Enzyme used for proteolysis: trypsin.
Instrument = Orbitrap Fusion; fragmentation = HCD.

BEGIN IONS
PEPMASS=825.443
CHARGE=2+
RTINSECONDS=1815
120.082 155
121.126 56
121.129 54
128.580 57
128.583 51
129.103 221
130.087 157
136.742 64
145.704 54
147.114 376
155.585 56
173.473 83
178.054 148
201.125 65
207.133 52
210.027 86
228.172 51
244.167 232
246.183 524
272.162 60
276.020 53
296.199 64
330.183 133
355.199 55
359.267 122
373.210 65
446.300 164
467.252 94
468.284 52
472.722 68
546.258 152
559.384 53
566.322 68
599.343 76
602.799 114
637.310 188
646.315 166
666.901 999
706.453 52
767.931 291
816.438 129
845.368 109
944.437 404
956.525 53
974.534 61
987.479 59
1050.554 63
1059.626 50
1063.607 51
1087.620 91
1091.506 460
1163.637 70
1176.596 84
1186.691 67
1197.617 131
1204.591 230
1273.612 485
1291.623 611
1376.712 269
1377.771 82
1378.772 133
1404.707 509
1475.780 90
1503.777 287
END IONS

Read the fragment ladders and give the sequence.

The precursor appears at m/z 825.443 with charge 2+; its neutral mass is 1648.871 Da.

y fragments, read from the C-terminus, starting with one water and one proton (19.018):
y1 147.114: +128.096 = K
y2 246.183: +99.069 = V
y3 359.267: +113.084 = L/I
y4 446.300: +87.033 = S
y5 559.384: +113.084 = L/I
y6 706.453: +147.069 = F
y ion 1063.607: +357.154 = a gap of unknown composition
From the last y ion up to MH+: 586.27 = a gap of unknown composition

Take a proton (1.007) as the start and read the b series from the N-terminus:
b ion 845.368: +844.361 = a gap of unknown composition
b ion 944.437: +99.069 = V
b ion 1091.506: +147.069 = F
b ion 1204.591: +113.085 = L/I
b ion 1291.623: +87.032 = S
b ion 1404.707: +113.084 = L/I
b ion 1503.777: +99.070 = V
Last b ion to MH+ minus water: 128.09 = K

The complement of y 1063.607 lies 258.09 from b 845.368: tentatively E + E

These singly charged ions give only part of the sequence: (586.27 Da)(258.09 Da)VFLSLVK. Any L could be I.

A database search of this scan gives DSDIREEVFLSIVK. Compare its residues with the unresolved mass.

The gap of 586.27 is DSDIR, calculated 586.271.
The gap of 258.09 is EE, calculated 258.085.
Its calculated mass is 1648.867 Da, and the precursor gives 1648.871.

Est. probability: 99%
Explained peaks: [(147.114, "y1+ +K"), (246.183, "y2+ +V"), (359.267, "y3+ +I"), (446.300, "y4+ +S"), (559.384, "y5+ +L"), (706.453, "y6+ +F"), (1063.607, "y9+ +EEV"), (666.901, "y11++ +IR"), (767.931, "y13++ +SD"), (845.368, "b7+"), (944.437, "b8+ +V"), (472.722, "b8++"), (1091.506, "b9+ +F"), (546.258, "b9++"), (1204.591, "b10+ +L"), (602.799, "b10++"), (1291.623, "b11+ +S"), (646.315, "b11++"), (1404.707, "b12+ +I"), (1503.777, "b13+ +V"), (129.103, "y1-H2O+"), (130.087, "y1-NH3+"), (228.172, "y2-H2O+"), (1273.612, "b11-H2O+"), (637.310, "b11-H2O++"), (1176.596, "a10+"), (1376.712, "a12+"), (1475.780, "a13+"), (816.438, "parent-H2O++"), (201.125, "int. LS"), (120.082, "immonium F")]